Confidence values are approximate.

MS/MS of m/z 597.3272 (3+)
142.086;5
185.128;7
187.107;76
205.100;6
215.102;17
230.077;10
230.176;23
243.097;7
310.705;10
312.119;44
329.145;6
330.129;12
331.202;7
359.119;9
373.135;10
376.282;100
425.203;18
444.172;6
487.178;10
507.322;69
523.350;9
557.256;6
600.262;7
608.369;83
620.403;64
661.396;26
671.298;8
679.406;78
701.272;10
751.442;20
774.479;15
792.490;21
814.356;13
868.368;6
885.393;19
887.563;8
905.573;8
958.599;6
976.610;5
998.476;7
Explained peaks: {"376.282": "y1 +K[+229.1629]", "507.322": "y2 +M", "608.369": "y3 +T", "679.406": "y4 +A", "792.490": "y5 +I", "905.573": "y6 +L", "976.610": "y7 +A", "215.102": "b2 +DV", "329.145": "b3 +N", "444.172": "b4 +D", "701.272": "b6 +EQ", "814.356": "b7 +L", "885.393": "b8 +A", "998.476": "b9 +L", "661.396": "y4-18", "331.202": "y4-18^2", "774.479": "y5-18", "887.563": "y6-18", "958.599": "y7-18", "312.119": "b3-17", "868.368": "b8-17", "187.107": "a2", "185.128": "internal LA", "230.077": "internal ND", "359.119": "internal NDE", "373.135": "internal DEQ", "487.178": "internal NDEQ"}
Possible sequences:
1. DVNDEQLALIATMK[+229.1629], very high, 99%
Modified residues: a TMT 6/10/11-plex tag on K14
Calculated mass: 1788.9494 Da
Mass error: +5.8 ppm
Share of listed intensity explained: 78%
Backbone bonds with an ion: 11 of 13
Source protein: Xaa-Pro dipeptidase (pepQ, Q8X8I1)
Location: 276-289
Organism: Escherichia coli
Precursor neutral mass: 1788.960 Da
Order not fixed by the main ion series: D1-V2, E5-Q6

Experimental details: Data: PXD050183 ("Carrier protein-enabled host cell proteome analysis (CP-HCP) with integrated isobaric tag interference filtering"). The origin of the sample is Escherichia coli. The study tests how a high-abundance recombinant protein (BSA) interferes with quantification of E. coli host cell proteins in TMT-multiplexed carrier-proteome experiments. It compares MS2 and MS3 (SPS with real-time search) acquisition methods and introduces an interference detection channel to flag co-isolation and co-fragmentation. Sample conditions: strain: DH5-alpha; material: cell lysate digest; medium: LB broth. Digestion: trypsin. Recorded with HCD fragmentation (instrument: Orbitrap Fusion).